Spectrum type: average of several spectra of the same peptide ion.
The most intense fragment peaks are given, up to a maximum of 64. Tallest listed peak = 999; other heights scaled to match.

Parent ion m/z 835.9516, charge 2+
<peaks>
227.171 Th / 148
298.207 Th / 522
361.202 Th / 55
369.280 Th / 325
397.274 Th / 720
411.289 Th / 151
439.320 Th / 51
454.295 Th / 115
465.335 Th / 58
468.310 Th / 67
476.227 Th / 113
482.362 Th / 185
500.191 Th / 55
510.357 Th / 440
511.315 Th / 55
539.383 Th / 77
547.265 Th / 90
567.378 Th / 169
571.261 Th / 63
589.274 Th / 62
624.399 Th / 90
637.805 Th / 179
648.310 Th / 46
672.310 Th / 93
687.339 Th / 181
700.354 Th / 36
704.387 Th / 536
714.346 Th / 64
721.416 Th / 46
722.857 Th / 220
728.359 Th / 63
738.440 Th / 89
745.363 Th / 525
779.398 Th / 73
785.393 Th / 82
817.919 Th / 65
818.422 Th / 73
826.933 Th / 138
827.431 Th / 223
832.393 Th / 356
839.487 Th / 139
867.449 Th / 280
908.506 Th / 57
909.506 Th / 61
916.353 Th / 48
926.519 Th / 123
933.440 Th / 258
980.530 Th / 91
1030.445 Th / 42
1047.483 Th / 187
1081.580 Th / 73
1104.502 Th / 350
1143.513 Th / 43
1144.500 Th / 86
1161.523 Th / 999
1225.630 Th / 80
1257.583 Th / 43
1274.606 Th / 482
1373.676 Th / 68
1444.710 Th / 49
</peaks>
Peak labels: 361.20 = y3 +DVK, 476.23 = y4 +D, 547.27 = y5 +A, 648.31 = y6 +T, 745.36 = y7 +P, 832.39 = y8 +S, 933.44 = y9 +T, 1047.48 = y10 +N, 1104.50 = y11 +G, 1161.52 = y12 +G, 1274.61 = y13 +L, 637.81 = y13^2+, 1373.68 = y14 +V, 687.34 = y14^2+, 1444.71 = y15 +A, 722.86 = y15^2+, 779.40 = y16^2+ +L, 227.17 = b2 +LL, 298.21 = b3 +A, 397.27 = b4 +V, 510.36 = b5 +L, 567.38 = b6 +G, 624.40 = b7 +G, 738.44 = b8 +N, 839.49 = b9 +T, 926.52 = b10 +S, 1030.45 = y10-17, 1143.51 = y12-18, 1144.50 = y12-17, 1257.58 = y13-17, 714.35 = y15-17^2+, 721.42 = b8-17, 908.51 = b10-18, 369.28 = a4, 482.36 = a5, 539.38 = a6, 826.93 = precursor-18^2+, 827.43 = precursor-17^2+, 500.19 = PTADD internal, 909.51 = b10-18 13C
Candidate sequences:
  LLAVLGGNTSPTADDVK: 0.99
PTMs: none
Chemical formula: C72H123N19O26
Matched intensity: 79%
Bonds covered: 14 of 16
Order not shown by the fragments: D15-K17

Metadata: The sample is from Zea mays. Fragmentation type: CID.